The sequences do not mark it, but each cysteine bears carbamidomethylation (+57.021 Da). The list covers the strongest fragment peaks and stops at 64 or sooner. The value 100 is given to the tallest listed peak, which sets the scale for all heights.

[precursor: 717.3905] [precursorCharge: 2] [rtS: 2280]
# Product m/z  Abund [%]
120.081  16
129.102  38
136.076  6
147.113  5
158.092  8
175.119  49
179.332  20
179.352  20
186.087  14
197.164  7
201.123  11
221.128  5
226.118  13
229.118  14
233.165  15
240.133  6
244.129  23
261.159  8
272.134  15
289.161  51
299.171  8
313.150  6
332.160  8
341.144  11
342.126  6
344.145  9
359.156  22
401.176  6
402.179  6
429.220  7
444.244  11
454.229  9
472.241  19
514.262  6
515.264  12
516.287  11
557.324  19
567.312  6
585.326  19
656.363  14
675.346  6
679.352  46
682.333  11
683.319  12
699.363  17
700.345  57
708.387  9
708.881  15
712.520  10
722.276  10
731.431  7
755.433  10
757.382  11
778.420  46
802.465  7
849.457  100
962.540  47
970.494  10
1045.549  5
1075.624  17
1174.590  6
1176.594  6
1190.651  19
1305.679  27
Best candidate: KDDLLAVYNQVR [0.99]
Modifications: none
Explained intensity: 56%
From protein: Apolipophorin (PSYICH_LOCUS3168, A0A9P0CET2)
Species: Psylliodes chrysocephalus
Precursor neutral mass: 1432.766 Da
Ions assigned: 175.119 y1, 516.287 y4, 679.352 y5, 778.420 y6, 849.457 y7, 962.540 y8, 1075.624 y9, 1190.651 y10, 1305.679 y11, 244.129 b2, 359.156 b3, 472.241 b4, 585.326 b5, 656.363 b6, 755.433 b7, 158.092 y1-NH3, 226.118 b2-H2O, 341.144 b3-H2O, 342.126 b3-NH3, 454.229 b4-H2O, 567.312 b5-H2O, 444.244 a4, 708.387 precursor-H2O²⁺, 708.881 precursor-NH3²⁺, 201.123 int DL-CO, 229.118 int DL, 344.145 int DDL, 136.076 Y immonium

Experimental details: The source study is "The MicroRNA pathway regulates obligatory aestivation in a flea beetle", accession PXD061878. Organism(s): Psylliodes chrysocephalus. Conditions of this sample: material: whole body, adult females (pool of 4). The proteins had been digested by trypsin. Spectra were recorded on Q Exactive using HCD fragmentation.